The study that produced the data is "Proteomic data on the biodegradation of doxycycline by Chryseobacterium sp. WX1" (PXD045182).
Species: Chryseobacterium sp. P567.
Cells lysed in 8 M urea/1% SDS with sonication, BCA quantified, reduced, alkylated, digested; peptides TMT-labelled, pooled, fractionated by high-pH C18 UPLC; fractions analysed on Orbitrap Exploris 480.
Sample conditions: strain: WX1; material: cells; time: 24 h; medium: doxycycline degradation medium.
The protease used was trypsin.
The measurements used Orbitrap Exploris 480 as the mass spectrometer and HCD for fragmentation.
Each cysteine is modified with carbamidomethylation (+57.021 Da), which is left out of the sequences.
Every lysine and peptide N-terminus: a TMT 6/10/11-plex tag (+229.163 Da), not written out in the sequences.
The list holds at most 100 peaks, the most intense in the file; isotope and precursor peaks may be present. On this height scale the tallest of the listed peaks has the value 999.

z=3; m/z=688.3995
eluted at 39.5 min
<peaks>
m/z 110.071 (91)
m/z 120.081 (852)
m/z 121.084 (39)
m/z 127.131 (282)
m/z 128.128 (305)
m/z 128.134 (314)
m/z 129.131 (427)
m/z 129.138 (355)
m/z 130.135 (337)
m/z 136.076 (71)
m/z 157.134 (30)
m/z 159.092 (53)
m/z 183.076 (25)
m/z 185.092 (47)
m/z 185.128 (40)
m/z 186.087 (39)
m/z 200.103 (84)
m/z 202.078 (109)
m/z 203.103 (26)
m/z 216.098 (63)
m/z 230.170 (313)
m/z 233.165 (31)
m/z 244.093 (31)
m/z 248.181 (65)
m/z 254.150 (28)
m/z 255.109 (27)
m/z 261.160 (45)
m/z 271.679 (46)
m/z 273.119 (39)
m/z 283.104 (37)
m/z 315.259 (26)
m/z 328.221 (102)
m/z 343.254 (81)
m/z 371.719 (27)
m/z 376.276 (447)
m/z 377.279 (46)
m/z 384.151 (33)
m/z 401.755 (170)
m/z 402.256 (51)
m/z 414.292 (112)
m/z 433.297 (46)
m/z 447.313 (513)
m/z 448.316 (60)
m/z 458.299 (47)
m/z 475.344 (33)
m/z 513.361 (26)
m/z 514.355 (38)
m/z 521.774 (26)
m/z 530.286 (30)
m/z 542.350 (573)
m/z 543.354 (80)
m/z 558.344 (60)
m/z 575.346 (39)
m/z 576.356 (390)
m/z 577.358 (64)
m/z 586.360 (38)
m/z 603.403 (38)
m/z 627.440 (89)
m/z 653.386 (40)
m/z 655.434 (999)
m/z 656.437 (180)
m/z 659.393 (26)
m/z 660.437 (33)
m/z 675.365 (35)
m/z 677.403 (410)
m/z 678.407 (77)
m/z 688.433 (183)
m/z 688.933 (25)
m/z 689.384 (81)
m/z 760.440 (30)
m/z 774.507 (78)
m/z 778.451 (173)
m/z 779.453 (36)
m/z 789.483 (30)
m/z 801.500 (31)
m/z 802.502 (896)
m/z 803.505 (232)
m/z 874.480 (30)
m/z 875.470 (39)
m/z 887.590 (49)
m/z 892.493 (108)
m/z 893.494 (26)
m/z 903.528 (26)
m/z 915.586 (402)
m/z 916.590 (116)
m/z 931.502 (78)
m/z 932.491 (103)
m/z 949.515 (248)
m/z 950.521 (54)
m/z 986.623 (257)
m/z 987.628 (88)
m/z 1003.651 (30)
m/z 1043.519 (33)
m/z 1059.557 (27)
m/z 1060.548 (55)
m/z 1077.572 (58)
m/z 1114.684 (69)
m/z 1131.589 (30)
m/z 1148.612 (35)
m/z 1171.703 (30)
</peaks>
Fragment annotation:
y1: 376.276
y2: 447.313
y3: 576.356
y4: 677.403
y5: 778.451
y6: 892.493
y7: 949.515
y8: 1077.572
y9: 1148.612
b1: 343.254
b2: 414.292
b3: 542.350
b4: 655.434
b5: 802.502
b6: 915.586
b7: 986.623
b8: 1114.684
b9: 1171.703
y3-H2O: 558.344
y4-H2O: 659.393
y5-H2O: 760.440
y6-H2O: 874.480
y6-NH3: 875.470
y7-H2O: 931.502
y7-NH3: 932.491
y8-H2O: 1059.557
y8-NH3: 1060.548
y8-H2O^2: 530.286
y9-NH3: 1131.589
a1: 315.259
a3: 514.355
a4: 627.440
a5: 774.507
a6: 887.590
int(IA-CO): 157.134
int(TT-H2O): 185.092
int(IA): 185.128
int(QG): 186.087
int(AQ): 200.103
int(TT): 203.103
int(NT): 216.098
int(IF-CO): 233.165
int(GNT-H2O): 255.109
int(IF): 261.160
int(GNT): 273.119
imm. F: 120.081
tag ion: 230.170
reporter: 127.131
reporter: 128.128
reporter: 128.134
reporter: 129.131
reporter: 129.138
reporter: 130.135
imm. F M+1: 121.084
y1 M+1: 377.279
y2 M+1: 448.316
b3 M+1: 543.354
y3 M+1: 577.358
b4 M+1: 656.437
y4 M+1: 678.407
y5 M+1: 779.453
b5 M+1: 803.505
y6 M+1: 893.494
b6 M+1: 916.590
y7 M+1: 950.521
b7 M+1: 987.628
Hits:
1. LAQIFIAQGNTTEAK (99%)
Mods: only the fixed ones
Share of listed intensity explained: 86%
Backbone bonds with an ion: 14 of 14
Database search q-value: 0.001
Precursor neutral mass: 2062.177 Da
Order not fixed by the main ion series: none